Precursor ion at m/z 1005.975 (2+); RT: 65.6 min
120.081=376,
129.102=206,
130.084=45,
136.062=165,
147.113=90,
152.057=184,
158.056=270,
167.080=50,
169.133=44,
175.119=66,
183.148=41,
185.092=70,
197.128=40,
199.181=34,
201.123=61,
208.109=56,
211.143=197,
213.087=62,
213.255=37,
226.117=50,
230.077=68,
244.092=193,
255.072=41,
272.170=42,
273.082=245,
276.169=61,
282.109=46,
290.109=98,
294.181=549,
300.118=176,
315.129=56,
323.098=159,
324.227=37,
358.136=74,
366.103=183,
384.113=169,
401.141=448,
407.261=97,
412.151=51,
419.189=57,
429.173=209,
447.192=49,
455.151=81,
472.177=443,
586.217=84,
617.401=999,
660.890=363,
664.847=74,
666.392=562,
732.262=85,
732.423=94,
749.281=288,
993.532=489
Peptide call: (+43.01)-NDQANYSLNTDDPLIFK
Certainty: 0.85
Modifications: carbamylation on the N-terminus
Molecular formula: C87H131N23O32
Share of listed intensity explained: 64%
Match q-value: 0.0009
Protein match: Adenosine deaminase (ADA, P00813)
Protein's organism: Homo sapiens
Neutral mass: 2009.935 Da
Interpreted peaks:
- F immonium, 120.081
- y1-H2O, 129.102
- y1-NH3, 130.084
- y1, 147.113
- b1, 158.056
- int PL-CO, 183.148
- int DP-CO, 185.092
- int SL, 201.123
- int PL, 211.143
- int DP, 213.087
- int DQ, 244.092
- b2-H2O, 255.072
- b2, 273.082
- y2-H2O, 276.169
- y2, 294.181
- int DQA, 315.129
- int PLI, 324.227
- b3-NH3, 384.113
- b3, 401.141
- y3, 407.261
- int DQAN, 429.173
- b4-NH3, 455.151
- b4, 472.177
- b5, 586.217
- y5, 617.401
- b6-NH3, 732.262
- y6, 732.423
- b6, 749.281

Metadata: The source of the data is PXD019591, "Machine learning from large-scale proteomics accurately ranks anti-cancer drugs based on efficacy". The sample derives from Homo sapiens. Conditions of this sample: material: cancer cell line. Enzymatic digestion was performed using trypsin. Spectra were acquired on Q Exactive Plus.